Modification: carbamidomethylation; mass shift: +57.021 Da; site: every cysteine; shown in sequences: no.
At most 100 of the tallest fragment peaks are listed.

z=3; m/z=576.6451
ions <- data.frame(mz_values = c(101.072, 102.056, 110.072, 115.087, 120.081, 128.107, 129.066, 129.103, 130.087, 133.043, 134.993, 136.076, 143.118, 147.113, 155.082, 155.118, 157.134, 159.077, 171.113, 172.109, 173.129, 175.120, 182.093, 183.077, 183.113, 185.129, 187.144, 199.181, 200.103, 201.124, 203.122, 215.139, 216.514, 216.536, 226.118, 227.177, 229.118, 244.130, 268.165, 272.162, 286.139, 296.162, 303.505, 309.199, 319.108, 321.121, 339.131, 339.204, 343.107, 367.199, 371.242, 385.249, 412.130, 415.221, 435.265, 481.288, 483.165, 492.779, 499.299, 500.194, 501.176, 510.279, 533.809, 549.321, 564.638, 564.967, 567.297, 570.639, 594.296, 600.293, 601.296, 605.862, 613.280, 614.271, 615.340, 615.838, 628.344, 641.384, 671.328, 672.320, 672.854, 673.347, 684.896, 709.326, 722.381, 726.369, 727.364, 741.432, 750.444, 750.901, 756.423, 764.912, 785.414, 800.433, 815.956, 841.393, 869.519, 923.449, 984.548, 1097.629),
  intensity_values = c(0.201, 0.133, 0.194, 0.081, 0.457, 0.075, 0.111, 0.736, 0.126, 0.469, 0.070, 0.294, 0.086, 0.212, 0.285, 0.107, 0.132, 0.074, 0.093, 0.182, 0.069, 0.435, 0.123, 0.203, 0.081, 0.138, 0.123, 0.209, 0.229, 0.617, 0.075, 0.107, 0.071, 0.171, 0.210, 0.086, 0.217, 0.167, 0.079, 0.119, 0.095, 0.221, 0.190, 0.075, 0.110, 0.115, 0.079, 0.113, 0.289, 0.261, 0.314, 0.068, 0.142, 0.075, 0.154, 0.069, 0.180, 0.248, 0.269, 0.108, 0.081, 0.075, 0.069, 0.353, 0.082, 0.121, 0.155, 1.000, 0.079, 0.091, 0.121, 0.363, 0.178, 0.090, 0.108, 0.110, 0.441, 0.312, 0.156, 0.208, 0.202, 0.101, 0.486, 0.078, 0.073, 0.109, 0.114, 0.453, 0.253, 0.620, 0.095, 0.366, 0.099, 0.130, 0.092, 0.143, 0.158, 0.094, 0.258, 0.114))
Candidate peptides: {"QACSALIDKLEQPVR": "high, 99%"}
Modified residues: only the fixed ones; Molecular formula: C73H126N22O24S; Explained intensity: 56%; Bonds covered: 13 of 14; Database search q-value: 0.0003; Protein match: succinate dehydrogenase (sdhB, A0ABT6TBZ9); Location: 88-102; Order not fixed by the main ion series: P13-V14
Fragment matches: a1 (101.072), imm E (102.056), imm C(cam) (133.043), int AL-CO (157.134), int SA (159.077), a2 (172.109), y1 (175.120), b2-H2O (182.093), b2-NH3 (183.077), int AL (185.129), int LI-CO (199.181), b2 (200.103), int ID-CO (201.124), int QP (226.118), int LI (227.177), int ID (229.118), int DK (244.130), int SAL (272.162), int ACS (319.108), b3-NH3 (343.107), y3 (371.242), int SALI (385.249), y7²⁺ (435.265), y4-H2O (481.288), y8²⁺ (492.779), y4 (499.299), b5-H2O (500.194), b5-NH3 (501.176), y13³⁺ (510.279), y9²⁺ (549.321), precursor-H2O³⁺ (570.639), y10²⁺ (605.862), b6-H2O (613.280), y5 (628.344), y11²⁺ (641.384), y12²⁺ (684.896), b7-H2O (726.369), y6 (741.432), y13²⁺ (764.912), y14²⁺ (800.433), b8-H2O (841.393), y7 (869.519), y8 (984.548), y9 (1097.629)

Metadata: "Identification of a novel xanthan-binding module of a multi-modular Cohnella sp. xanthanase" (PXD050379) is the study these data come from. Origin (species): Cohnella sp. A xanthan-degrading Cohnella sp. isolate from spoiled food thickener was grown on LB, glucose mineral medium or xanthan mineral medium. Culture supernatant secretomes (three biological replicates per medium) were compared by label-free proteomics to find xanthan-induced enzymes, leading to the xanthanase CspXan9 and its novel CBM66 xanthan-binding module. Sample conditions: strain: 56 VKM B-36720; genome: JAZDQE000000000; material: culture supernatant (secretome); extract: in-gel tryptic digest. Digestion: trypsin. Instrument: Q Exactive HF; fragmentation: HCD.